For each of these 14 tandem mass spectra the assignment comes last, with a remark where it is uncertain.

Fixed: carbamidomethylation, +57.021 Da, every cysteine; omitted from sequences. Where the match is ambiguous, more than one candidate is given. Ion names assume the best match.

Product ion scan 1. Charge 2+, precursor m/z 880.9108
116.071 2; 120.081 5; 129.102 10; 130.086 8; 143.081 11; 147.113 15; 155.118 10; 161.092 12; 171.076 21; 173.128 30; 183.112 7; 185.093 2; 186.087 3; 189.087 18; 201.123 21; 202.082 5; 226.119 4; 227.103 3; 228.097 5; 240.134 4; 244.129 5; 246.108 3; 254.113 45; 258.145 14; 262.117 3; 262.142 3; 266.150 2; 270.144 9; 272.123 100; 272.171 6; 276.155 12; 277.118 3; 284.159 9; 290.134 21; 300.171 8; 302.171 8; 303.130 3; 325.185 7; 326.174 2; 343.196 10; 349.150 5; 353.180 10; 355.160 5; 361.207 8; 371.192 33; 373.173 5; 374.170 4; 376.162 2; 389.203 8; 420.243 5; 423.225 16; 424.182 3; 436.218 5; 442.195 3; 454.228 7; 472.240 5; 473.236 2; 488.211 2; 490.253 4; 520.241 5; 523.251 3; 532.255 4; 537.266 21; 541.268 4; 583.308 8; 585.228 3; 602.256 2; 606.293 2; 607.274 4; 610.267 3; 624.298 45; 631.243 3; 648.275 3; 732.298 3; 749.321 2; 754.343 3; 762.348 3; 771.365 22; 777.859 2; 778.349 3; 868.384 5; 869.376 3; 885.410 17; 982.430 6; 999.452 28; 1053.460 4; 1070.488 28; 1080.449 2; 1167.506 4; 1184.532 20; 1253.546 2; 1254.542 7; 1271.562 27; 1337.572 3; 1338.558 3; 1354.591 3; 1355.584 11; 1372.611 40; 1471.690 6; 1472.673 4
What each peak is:
147.11  y1 +K
276.16  y2 +E
423.23  y3 +F
537.27  y4 +N
624.30  y5 +S
771.37  y6 +F
885.41  y7 +N
999.45  y8 +N
1070.49  y9 +A
1184.53  y10 +N
1271.56  y11 +S
1372.61  y12 +T
1471.69  y13 +V
189.09  b2 +TS
290.13  b3 +T
389.20  b4 +V
490.25  b5 +T
129.10  y1-H2O
130.09  y1-NH3
258.15  y2-H2O
520.24  y4-NH3
606.29  y5-H2O
607.27  y5-NH3
754.34  y6-NH3
868.38  y7-NH3
982.43  y8-NH3
1053.46  y9-NH3
1167.51  y10-NH3
1253.55  y11-H2O
1254.54  y11-NH3
1354.59  y12-H2O
1355.58  y12-NH3
777.86  y14-H2O^2
778.35  y14-NH3^2
171.08  b2-H2O
272.12  b3-H2O
371.19  b4-H2O
472.24  b5-H2O
161.09  a2
262.14  a3
361.21  a4
173.13  TV-CO internal
183.11  TV-H2O internal
186.09  NA internal
201.12  TV internal
202.08  SN internal
262.12  NF internal
277.12  FE internal
284.16  TVT-H2O internal
302.17  TVT internal
303.13  TSN internal
349.15  NFS internal
376.16  NNF internal
120.08  imm(F)
Candidate: TSTVTSNANNFSNFEK
Chance of being right: 0.99
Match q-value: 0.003

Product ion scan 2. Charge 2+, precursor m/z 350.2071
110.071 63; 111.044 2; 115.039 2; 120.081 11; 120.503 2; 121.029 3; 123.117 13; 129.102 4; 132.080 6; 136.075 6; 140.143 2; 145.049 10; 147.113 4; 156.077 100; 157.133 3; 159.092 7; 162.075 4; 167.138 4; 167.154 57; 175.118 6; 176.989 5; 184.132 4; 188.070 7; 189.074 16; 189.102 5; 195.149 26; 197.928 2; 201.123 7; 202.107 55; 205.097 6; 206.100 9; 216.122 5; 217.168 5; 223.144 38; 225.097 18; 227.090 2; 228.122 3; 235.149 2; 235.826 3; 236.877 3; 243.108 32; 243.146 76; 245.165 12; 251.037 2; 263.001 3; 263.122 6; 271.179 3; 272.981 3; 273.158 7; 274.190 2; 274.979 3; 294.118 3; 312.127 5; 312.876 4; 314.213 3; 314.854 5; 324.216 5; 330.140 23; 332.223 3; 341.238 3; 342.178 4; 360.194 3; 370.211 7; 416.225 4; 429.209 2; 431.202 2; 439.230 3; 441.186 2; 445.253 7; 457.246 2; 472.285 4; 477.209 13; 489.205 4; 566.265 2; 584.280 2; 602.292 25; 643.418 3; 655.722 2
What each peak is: no assignments
Candidate: no confident match

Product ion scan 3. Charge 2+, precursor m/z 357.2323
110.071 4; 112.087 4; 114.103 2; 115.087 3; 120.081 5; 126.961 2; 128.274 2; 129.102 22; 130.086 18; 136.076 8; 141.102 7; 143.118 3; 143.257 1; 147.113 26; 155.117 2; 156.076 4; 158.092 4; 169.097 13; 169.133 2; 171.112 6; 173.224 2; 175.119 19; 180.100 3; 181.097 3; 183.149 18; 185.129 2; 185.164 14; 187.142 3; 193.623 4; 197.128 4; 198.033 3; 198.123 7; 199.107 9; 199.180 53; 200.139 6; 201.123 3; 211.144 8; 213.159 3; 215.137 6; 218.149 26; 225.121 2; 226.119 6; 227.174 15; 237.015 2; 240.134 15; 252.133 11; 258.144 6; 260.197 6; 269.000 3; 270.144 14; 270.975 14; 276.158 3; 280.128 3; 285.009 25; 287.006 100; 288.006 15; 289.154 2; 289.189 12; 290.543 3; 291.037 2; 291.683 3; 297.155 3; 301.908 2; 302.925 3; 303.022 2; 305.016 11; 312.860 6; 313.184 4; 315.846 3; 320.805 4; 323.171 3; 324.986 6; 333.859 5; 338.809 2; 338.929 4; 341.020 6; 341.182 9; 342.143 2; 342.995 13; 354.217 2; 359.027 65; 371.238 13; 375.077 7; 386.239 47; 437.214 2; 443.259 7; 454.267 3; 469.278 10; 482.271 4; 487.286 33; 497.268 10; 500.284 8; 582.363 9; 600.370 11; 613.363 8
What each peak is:
147.11  y1 +K
218.15  y2 +A
289.19  y3 +A
386.24  y4 +P
193.62  y4^2
487.29  y5 +T
600.37  y6 +L
227.17  b2 +LL
129.10  y1-H2O
130.09  y1-NH3
200.14  y2-H2O
201.12  y2-NH3
469.28  y5-H2O
582.36  y6-H2O
291.68  y6-H2O^2
199.18  a2
240.13  PAA internal
252.13  TPA-H2O internal
270.14  TPA internal
341.18  TPAA internal
Candidate: LLTPAAK
Chance of being right: 0.95
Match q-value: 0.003

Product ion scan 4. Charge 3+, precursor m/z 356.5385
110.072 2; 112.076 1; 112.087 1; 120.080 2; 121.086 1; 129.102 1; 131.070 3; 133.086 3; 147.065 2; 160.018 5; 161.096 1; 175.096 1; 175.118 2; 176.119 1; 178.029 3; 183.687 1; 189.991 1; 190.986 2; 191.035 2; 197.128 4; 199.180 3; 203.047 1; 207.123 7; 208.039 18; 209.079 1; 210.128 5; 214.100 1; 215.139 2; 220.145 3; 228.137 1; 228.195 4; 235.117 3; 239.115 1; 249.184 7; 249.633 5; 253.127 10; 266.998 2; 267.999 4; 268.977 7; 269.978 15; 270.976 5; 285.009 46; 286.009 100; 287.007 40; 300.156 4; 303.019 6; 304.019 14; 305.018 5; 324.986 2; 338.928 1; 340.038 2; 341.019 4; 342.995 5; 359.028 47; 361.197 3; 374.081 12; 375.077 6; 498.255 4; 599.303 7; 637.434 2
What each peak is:
175.12  y1 +R
361.20  y2 +W
498.26  y3 +H
249.63  y3^2
599.30  y4 +T
300.16  y4^2
215.14  a2
110.07  imm(H)
112.09  imm(R-NH3)
Candidate: ELLITHWR
Chance of being right: 0.30

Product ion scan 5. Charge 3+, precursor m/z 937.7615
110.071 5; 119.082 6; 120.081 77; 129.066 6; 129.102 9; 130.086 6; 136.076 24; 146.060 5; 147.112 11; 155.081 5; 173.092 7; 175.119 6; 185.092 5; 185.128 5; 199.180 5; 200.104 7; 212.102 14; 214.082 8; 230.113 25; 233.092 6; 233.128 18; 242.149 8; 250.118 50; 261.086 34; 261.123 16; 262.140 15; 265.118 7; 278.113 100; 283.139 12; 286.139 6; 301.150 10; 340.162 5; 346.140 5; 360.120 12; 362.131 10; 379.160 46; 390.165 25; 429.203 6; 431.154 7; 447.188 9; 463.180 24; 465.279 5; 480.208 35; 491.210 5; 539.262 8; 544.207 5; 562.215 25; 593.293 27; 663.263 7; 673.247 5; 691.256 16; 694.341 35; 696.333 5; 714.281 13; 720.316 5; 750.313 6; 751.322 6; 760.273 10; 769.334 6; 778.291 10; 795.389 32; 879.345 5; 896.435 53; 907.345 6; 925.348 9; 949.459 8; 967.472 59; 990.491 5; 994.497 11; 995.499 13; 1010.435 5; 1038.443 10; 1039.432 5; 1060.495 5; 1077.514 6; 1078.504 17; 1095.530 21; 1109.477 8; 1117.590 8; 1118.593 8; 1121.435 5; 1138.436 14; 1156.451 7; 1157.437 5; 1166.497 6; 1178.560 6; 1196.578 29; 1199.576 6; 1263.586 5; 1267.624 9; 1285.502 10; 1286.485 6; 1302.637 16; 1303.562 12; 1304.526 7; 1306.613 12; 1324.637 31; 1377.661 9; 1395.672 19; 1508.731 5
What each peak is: no assignments
Candidate: unassigned

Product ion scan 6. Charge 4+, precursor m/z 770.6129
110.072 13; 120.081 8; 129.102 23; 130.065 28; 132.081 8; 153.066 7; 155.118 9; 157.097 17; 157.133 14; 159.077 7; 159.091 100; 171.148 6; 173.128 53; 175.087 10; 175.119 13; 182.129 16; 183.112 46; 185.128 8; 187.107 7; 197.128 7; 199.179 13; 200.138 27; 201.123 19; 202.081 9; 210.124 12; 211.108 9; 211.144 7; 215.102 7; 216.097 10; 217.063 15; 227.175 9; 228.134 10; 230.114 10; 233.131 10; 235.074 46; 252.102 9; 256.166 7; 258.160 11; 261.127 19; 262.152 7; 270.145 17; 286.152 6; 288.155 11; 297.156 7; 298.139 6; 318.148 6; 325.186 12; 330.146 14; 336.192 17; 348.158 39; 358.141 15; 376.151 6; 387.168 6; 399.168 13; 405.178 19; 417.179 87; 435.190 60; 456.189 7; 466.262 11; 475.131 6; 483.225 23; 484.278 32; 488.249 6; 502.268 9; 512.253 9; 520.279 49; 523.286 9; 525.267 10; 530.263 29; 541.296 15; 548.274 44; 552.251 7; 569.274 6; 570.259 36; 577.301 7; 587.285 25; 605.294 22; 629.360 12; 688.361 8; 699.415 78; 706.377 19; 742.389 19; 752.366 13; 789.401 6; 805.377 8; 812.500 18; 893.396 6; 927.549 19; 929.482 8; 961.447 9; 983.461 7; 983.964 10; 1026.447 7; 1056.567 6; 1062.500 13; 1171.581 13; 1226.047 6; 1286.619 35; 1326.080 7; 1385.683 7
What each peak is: no assignments
Candidate: no peptide assigned

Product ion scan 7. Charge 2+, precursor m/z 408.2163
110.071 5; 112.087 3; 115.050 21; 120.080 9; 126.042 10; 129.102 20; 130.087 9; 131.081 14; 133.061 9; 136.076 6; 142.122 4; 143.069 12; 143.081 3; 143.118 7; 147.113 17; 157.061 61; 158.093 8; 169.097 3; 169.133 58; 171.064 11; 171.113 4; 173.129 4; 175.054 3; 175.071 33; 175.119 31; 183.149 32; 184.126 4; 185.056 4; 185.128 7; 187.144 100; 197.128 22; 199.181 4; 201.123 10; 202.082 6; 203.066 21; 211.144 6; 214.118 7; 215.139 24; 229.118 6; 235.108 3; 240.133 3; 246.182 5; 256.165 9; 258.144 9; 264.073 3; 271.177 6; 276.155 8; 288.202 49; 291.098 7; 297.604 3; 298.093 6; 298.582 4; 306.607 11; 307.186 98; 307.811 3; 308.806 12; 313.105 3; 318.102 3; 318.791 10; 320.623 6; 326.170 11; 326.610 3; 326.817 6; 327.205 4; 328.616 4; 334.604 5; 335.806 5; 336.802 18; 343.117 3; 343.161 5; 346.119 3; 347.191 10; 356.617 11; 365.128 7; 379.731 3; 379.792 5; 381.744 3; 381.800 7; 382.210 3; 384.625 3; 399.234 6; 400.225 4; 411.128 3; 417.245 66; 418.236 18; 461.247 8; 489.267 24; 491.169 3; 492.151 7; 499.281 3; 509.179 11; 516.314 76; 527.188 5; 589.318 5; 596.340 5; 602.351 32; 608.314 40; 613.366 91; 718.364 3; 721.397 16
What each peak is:
175.12  y1 +R
288.20  y2 +L
417.25  y3 +E
516.31  y4 +V
613.37  y5 +P
307.19  y5^2
203.07  b2 +SD
158.09  y1-NH3
271.18  y2-NH3
399.23  y3-H2O
596.34  y5-NH3
185.06  b2-H2O
175.07  a2
326.17  PVE internal
112.09  imm(R-NH3)
Candidate: SDPVELR
Chance of being right: 0.90
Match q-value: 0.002

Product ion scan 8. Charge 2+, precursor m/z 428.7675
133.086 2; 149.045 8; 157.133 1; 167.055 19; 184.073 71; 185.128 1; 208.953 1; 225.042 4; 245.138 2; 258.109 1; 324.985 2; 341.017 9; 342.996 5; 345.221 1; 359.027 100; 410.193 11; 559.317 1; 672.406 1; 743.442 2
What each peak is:
345.22  y3 +GLR
559.32  y5 +VD
672.41  y6 +I
743.44  y7 +A
185.13  b2 +IA
157.13  a2
Candidate: IAIVDGLR
Chance of being right: 0.85
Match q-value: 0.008

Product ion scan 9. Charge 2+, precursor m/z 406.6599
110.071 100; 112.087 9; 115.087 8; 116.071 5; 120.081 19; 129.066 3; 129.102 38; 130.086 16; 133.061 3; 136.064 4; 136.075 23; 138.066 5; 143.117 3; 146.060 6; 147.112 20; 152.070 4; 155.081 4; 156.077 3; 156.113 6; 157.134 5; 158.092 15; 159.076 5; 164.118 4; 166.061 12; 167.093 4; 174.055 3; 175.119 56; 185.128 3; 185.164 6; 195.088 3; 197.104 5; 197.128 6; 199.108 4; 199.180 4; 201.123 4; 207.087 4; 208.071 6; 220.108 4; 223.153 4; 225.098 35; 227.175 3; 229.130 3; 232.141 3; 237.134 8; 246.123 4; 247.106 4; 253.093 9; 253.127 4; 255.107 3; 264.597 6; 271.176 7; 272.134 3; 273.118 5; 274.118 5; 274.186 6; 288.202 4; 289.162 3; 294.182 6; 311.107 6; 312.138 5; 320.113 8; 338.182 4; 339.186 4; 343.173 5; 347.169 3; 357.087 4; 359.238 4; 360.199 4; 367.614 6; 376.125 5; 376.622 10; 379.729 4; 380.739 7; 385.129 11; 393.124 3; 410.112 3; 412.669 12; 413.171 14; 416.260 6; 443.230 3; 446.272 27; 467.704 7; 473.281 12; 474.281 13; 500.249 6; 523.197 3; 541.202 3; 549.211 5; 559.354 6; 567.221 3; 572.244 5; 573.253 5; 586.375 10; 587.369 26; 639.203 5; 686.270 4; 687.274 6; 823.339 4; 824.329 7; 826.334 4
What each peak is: no assignments
Candidate: unidentified

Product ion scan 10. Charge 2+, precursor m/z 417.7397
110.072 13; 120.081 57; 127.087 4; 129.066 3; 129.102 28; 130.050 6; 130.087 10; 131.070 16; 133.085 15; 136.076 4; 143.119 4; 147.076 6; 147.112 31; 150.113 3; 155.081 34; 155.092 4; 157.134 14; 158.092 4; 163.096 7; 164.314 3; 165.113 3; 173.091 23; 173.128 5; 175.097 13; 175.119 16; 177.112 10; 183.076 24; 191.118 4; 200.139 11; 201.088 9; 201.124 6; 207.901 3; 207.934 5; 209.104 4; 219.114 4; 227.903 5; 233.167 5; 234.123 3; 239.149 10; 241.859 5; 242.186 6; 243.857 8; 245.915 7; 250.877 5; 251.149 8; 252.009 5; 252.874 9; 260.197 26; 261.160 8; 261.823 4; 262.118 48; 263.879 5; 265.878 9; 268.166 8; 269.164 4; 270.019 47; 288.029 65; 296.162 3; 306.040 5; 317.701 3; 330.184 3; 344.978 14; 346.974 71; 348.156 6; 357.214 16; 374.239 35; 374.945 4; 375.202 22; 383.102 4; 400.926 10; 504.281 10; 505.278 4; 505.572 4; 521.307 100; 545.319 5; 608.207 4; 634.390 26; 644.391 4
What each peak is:
147.11  y1 +K
260.20  y2 +L
374.24  y3 +N
521.31  y4 +F
261.16  y4^2
634.39  y5 +I
317.70  y5^2
201.09  b2 +EA
129.10  y1-H2O
130.09  y1-NH3
242.19  y2-H2O
357.21  y3-NH3
504.28  y4-NH3
183.08  b2-H2O
296.16  b3-H2O
173.09  a2
375.20  IFN internal
120.08  imm(F)
Candidate: EAIFNLK
Chance of being right: 0.80

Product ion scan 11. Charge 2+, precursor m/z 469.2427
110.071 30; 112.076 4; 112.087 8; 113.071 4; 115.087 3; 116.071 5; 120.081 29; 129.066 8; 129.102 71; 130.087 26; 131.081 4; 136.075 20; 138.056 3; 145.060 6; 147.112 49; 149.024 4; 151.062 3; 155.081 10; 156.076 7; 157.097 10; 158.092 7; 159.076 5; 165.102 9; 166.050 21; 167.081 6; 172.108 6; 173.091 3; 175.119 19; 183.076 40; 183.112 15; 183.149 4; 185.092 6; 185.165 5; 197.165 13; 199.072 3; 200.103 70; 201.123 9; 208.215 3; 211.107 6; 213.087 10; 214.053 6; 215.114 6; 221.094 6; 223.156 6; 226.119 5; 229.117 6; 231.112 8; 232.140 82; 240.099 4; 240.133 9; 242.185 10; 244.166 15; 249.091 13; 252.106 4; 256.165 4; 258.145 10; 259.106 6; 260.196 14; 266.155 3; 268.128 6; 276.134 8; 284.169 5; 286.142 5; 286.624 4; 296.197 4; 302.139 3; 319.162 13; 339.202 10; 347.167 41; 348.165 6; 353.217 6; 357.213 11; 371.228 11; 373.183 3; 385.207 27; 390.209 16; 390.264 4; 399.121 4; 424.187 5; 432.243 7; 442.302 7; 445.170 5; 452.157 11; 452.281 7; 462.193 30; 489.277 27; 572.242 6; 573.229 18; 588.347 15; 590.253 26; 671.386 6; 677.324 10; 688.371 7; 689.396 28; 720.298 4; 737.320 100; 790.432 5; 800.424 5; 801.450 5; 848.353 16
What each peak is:
175.12  y1 +R
390.21  y3 +SQ
489.28  y4 +V
588.35  y5 +V
689.40  y6 +T
249.09  b2 +M[Oxidation]T
158.09  y1-NH3
373.18  y3-NH3
671.39  y6-H2O
185.09  b2-CH4SO
286.14  b3-CH4SO
385.21  b4-CH4SO
221.09  a2
112.09  imm(R-NH3)
Candidate: M[Oxidation]TTVVSQR
Chance of being right: 0.90
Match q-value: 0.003

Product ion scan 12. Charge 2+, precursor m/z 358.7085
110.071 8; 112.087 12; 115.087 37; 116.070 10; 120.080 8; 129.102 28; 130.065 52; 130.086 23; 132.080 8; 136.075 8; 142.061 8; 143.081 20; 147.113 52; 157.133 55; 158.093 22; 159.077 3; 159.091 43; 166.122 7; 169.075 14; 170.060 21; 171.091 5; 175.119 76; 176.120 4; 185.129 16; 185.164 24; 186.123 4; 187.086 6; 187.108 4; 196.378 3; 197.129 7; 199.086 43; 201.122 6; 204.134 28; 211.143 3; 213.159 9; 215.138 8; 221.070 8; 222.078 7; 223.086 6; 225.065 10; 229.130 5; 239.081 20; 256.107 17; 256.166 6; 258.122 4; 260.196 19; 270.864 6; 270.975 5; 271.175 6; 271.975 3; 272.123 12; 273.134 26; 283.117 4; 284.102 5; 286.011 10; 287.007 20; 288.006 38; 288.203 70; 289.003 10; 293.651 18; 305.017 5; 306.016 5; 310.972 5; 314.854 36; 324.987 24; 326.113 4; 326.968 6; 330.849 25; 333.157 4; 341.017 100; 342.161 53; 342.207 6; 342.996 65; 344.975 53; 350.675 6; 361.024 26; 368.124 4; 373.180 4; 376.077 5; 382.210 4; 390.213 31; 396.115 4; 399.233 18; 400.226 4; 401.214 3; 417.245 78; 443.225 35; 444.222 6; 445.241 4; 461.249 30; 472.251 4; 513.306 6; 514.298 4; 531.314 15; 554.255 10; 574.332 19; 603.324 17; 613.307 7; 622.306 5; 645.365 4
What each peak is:
147.11  y1 +K
204.13  y2 +G
390.21  y3 +W
461.25  y4 +A
574.33  y5 +L
645.37  y6 +A
143.08  b2 +AA
256.17  b3 +L
129.10  y1-H2O
130.09  y1-NH3
186.12  y2-H2O
187.11  y2-NH3
444.22  y4-NH3
115.09  a2
159.09  imm(W)
Candidate: AALAWGK
Chance of being right: 0.90
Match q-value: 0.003

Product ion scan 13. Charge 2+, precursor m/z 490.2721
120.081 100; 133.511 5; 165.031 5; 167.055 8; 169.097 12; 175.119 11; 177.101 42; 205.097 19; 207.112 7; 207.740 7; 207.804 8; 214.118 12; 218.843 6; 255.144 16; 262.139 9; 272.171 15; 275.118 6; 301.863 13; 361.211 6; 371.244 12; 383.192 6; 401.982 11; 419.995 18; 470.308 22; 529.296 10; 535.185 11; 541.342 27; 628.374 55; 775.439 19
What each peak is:
175.12  y1 +R
272.17  y2 +P
371.24  y3 +V
470.31  y4 +V
541.34  y5 +A
628.37  y6 +S
775.44  y7 +F
205.10  b2 +GF
255.14  y2-NH3
177.10  a2
120.08  imm(F)
Candidate: GFFSAVVPR
Chance of being right: 0.99
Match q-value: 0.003

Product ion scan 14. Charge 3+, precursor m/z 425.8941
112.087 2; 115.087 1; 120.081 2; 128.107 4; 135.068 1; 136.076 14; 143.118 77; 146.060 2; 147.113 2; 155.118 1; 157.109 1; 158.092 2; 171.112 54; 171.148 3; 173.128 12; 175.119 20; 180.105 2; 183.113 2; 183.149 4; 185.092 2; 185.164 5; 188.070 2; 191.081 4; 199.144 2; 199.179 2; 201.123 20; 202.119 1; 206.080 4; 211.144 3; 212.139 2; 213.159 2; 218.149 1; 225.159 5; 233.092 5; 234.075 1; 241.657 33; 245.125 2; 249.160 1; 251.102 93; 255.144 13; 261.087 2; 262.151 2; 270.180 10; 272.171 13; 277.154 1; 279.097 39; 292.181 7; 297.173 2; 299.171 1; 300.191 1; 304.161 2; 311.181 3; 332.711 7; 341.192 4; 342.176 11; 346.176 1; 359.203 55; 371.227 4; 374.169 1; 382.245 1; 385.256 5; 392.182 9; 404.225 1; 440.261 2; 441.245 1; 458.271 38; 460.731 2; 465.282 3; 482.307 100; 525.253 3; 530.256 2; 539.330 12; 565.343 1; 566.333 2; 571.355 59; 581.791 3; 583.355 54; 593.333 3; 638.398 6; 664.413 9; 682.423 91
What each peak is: no assignments
Candidate: none found

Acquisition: Enzyme: trypsin. Instrument and fragmentation method: Q Exactive, HCD.